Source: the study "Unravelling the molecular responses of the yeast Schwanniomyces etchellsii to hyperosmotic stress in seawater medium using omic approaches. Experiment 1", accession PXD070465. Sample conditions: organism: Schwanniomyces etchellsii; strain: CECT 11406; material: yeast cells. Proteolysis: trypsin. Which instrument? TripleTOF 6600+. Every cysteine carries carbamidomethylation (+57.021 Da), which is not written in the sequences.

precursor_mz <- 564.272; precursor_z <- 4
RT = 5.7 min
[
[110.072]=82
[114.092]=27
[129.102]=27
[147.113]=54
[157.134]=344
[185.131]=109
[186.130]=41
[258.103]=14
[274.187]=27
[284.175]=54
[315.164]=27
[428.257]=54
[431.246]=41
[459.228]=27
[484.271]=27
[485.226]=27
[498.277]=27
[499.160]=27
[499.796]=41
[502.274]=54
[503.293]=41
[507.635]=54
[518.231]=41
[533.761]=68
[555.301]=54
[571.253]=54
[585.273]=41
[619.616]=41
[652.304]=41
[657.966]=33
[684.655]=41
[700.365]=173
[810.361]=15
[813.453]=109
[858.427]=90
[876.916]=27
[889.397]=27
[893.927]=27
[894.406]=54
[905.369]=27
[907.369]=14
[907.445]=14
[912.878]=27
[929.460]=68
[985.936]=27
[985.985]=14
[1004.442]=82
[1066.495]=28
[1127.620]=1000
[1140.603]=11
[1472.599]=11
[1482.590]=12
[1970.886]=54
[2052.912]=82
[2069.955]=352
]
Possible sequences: {"AIVNTHHHYDHAGGNQAFHK": "secure, 99%"}
Modified residues: none
Chemical formula: C99H140N34O28
Monoisotopic mass: 2253.0576 Da
Backbone bonds with an ion: 10 of 19
Precursor neutral mass: 2253.059 Da
Annotation: 2069.955 is y18, 157.134 is a2, 185.131 is b2, 858.427 is y8, 110.072 is imm. H, 2052.912 is y18-NH3, 533.761 is y10^2, 929.460 is y9, 147.113 is y1, 284.175 is y2, 502.274 is y4, 1970.886 is b18, 431.246 is y3, 619.616 is y16^3, 129.102 is y1-H2O, 484.271 is y4-H2O, 485.226 is b13^3, 876.916 is b16^2, 985.936 is b18^2